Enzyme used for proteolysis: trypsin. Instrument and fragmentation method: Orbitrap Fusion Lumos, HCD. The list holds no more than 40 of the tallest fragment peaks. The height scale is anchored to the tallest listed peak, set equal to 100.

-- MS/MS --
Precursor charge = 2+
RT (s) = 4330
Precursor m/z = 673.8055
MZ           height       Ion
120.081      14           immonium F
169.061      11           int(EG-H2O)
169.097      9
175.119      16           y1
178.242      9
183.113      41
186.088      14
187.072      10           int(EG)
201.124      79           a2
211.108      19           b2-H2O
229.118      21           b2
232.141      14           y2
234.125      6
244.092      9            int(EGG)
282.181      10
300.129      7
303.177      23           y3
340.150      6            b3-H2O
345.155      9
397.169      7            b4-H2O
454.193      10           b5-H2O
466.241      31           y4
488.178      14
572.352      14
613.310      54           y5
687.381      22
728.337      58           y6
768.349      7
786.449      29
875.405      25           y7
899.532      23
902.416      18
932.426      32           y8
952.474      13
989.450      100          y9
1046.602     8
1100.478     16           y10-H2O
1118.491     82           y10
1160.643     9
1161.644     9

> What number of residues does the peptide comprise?
12 residues long.

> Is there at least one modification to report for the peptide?
Negative.

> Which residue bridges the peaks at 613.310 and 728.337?
The peaks are 115.027 apart, matching aspartate (D) with residue mass 115.027.

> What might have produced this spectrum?
EVEGGFDFYAGR
ID confidence: very high, 99%
Runners-up: none found
Looks chimeric with: GQNFLVDANIVR, charge 2, m/z 673.37; its peaks: b2 = 186.088, b3 = 300.129, y5 = 572.352, y6 = 687.381, y7 = 786.449, y8 = 899.532, y9 = 1046.602, y10 = 1160.643